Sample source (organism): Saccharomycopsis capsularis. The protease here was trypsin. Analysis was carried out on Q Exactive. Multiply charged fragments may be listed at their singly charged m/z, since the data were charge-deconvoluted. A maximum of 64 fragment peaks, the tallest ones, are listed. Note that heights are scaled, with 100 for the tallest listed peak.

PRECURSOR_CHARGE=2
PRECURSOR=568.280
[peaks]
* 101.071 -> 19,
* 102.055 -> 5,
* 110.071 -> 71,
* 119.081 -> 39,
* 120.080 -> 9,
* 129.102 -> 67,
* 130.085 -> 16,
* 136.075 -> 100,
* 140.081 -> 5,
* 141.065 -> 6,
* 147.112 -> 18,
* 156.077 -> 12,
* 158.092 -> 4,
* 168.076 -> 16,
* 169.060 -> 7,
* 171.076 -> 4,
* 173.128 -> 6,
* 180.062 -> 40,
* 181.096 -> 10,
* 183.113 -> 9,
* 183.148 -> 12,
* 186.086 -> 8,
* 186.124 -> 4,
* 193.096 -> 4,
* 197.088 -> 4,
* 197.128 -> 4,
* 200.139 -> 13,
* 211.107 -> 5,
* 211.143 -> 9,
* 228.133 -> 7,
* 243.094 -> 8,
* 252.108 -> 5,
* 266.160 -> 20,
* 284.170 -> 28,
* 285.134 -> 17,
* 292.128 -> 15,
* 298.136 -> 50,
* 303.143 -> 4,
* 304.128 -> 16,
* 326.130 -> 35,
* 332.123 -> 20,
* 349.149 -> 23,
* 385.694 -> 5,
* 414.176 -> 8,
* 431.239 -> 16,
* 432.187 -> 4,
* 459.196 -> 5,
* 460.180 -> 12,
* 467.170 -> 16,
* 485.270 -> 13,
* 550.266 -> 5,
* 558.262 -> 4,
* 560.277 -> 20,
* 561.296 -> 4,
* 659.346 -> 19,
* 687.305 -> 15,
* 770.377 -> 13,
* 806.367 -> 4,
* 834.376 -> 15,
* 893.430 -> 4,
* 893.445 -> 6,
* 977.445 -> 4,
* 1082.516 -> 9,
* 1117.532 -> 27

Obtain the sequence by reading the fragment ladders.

Precursor neutral mass is 1134.545 Da (m/z 568.280, charge state 2+).

y series, C-terminal end first, starting from the mass of water plus a proton (19.018):
y1 147.112: +128.094 = K
y2 284.170: +137.058 = H
y3 431.239: +147.069 = F
y4 560.277: +129.038 = E
y5 659.346: +99.069 = V
From the last y ion to the intact peptide (MH+): 476.21 = a gap that this step does not resolve

The b series is read from the N-terminus and starts from a proton (1.007):
b2 186.086: +185.079 = a gap that fits A + N, or G + Q (order open)
b3 349.149: +163.063 = Y

Given the precursor mass, the b ion at 349.149 and the y ion at 659.346 break bonds that are 128.06 apart: Q

Putting the steps together: [185.079]YQVEFHK. This is not a full sequence.

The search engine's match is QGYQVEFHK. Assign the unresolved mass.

185.079 = QG (calculated 185.080)
Total: 1134.546 Da calculated, 1134.545 Da from the precursor.

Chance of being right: 0.99
Fragment assignments:
a1	101.071
imm E	102.055
imm H	110.071
imm F	120.080
y1-H2O	129.102
y1-NH3	130.085
imm Y	136.075
y1	147.112
a2	158.092
b2-H2O	168.076
b2-NH3	169.060
b2	186.086
internal QV-CO	200.139
internal QV	228.133
y2-H2O	266.160
y2	284.170
internal FH	285.134
internal YQ	292.128
b3-NH3	332.123
b3	349.149
y6-NH3^2	385.694
internal EFH	414.176
y3	431.239
b4-H2O	459.196
b4-NH3	460.180
b5-H2O	558.262
y4	560.277
y5	659.346
b6-H2O	687.305
y6-NH3	770.377
b7-H2O	834.376